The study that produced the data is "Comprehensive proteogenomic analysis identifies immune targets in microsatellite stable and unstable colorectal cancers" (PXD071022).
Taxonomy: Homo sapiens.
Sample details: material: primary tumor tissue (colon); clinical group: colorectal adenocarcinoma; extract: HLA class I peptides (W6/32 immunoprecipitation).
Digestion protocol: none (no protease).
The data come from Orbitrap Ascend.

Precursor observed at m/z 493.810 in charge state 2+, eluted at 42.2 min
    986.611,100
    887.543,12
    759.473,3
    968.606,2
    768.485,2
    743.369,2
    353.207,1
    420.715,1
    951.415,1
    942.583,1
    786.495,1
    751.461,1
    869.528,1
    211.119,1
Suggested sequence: ARSALLRTV
Reliability: 90%
Mods: none | Chemical formula: C42H79N15O12 | Calculated mass: 985.6033 Da | Intensity explained: 83% | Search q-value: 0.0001 | Protein's organism: Homo sapiens
Peak assignments:
    986.611,100 <parent>
    887.543,12 <none>
    759.473,3 <y7>
    968.606,2 <none>
    768.485,2 <b7>
    743.369,2 <none>
    353.207,1 <none>
    420.715,1 <none>
    951.415,1 <none>
    942.583,1 <none>
    786.495,1 <none>
    751.461,1 <b7-NH3>
    869.528,1 <b8>
    211.119,1 <b2-NH3>